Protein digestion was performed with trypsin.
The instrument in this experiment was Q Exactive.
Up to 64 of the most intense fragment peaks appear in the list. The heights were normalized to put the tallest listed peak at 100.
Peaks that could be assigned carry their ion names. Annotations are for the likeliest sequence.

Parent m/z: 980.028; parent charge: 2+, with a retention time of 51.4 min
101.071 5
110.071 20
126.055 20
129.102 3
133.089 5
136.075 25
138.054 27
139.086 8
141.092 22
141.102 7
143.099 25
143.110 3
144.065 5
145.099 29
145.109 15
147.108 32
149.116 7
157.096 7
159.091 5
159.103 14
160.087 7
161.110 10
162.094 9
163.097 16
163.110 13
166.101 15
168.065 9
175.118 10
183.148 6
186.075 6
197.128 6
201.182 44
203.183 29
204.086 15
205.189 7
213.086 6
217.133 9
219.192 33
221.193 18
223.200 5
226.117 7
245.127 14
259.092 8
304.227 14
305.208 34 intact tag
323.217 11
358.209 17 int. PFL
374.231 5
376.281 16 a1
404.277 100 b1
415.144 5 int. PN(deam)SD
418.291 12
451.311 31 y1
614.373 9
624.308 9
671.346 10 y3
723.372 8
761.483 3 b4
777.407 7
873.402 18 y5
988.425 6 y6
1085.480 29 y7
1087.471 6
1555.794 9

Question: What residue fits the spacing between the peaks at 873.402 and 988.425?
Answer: The gap amounts to 115.023; the matching residue is asparagine (N) with deamidation at residue mass 115.027.

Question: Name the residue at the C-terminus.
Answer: Lysine (K).

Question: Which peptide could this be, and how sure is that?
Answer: (itraq8)-VPFLLPN(deam)SDAC(mmts)K(itraq8) (99%)